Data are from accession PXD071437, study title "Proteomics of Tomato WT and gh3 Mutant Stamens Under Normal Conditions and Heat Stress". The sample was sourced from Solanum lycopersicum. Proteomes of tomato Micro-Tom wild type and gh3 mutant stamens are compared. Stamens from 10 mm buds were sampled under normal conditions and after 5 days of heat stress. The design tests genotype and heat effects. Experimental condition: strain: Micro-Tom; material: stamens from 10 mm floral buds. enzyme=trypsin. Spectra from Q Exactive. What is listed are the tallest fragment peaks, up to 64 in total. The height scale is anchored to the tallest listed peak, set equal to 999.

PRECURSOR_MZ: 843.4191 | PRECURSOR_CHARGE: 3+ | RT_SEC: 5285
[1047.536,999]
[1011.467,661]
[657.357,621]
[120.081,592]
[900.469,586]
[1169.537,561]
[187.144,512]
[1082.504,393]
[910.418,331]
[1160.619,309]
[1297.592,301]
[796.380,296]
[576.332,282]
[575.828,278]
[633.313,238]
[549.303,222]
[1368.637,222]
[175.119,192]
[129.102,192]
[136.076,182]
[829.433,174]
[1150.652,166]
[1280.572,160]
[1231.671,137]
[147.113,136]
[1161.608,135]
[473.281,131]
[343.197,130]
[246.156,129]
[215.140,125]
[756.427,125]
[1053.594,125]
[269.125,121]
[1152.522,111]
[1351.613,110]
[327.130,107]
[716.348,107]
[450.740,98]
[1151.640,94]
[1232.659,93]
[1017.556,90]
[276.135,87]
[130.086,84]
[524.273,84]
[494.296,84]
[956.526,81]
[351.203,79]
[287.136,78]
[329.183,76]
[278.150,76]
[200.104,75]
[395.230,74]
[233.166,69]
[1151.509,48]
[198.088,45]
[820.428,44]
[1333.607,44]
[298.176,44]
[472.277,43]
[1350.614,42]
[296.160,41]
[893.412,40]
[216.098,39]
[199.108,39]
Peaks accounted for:
y1+ +R: 175.119
y2+ +A: 246.156
y4+ +NL: 473.281
y5+ +C[Carbamidomethyl]: 633.313
y6+ +Y: 796.380
y7+ +N: 910.418
y8+ +T: 1011.467
y9+ +A: 1082.504
y10+ +S: 1169.537
y11+ +Q: 1297.592
y12+ +A: 1368.637
b6+: 716.348
b7+ +I: 829.433
b8+ +A: 900.469
b8++: 450.740
b9+ +F: 1047.536
b9++: 524.273
b10+ +I: 1160.619
b11+ +A: 1231.671
y10-NH3+: 1152.522
y11-NH3+: 1280.572
y12-H2O+: 1350.614
y12-NH3+: 1351.613
internal LT-CO: 187.144
internal QS-H2O: 198.088
internal AQ: 200.104
internal LT: 215.140
internal QS: 216.098
internal AQS-H2O: 269.125
internal AQS: 287.136
imm. F: 120.081
imm. Y: 136.076
Best hit: KLTDEEIAFIAQSATNYC[Carbamidomethyl]NLAR
Confidence: secure, 99%
Modified residues: carbamidomethylation on C18 | Calculated monoisotopic mass: 2527.2377 Da | Precursor error: -0.9 ppm | Residues whose order the peaks leave open: K1-E6, N19-L20